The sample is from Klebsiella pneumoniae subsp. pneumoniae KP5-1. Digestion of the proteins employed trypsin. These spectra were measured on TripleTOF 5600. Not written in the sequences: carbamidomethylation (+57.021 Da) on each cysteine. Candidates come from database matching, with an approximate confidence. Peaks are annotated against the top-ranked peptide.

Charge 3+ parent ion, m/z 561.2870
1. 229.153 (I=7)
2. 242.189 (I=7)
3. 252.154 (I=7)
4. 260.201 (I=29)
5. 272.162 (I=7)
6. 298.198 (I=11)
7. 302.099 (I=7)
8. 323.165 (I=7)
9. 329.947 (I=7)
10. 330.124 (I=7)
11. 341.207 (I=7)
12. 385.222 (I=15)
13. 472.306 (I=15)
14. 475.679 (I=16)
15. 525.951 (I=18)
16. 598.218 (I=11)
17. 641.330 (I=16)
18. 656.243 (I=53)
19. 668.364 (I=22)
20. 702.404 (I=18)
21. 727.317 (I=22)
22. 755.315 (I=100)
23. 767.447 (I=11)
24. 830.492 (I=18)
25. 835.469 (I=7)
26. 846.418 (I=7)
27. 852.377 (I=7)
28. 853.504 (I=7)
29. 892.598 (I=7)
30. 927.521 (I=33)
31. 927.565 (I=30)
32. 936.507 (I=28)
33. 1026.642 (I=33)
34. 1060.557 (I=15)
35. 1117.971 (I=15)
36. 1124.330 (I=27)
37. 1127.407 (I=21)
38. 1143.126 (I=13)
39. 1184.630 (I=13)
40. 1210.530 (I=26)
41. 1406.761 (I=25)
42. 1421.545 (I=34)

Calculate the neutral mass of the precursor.
First m/z − 1.00728, then × 3: 1680.839 Da.

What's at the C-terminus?
Lysine [K].

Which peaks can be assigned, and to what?
260.201 [y2+]; 702.404 [y6+]; 830.492 [y7+]; 927.565 [y8+]; 1026.642 [y9+]; 1406.761 [y12+]; 656.243 [b6+]; 755.315 [b7+]; 852.377 [b8+]; 1210.530 [b11+]; 242.189 [y2-H2O+]; 727.317 [a7+]; 668.364 [internal PKDDVI]

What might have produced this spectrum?
SGMHQDVPKDDVIIK (99%)

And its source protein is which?
Peptidyl-prolyl cis-trans isomerase (ppiB, A0A2X1QWR9), residues 144 to 158; number of other genes with the same peptide: 2.

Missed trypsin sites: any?
It contains 1, located after K9.

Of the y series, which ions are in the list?
y2, y6, y7, y8, y9 and y12.

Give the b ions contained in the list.
b6, b7, b8 and b11.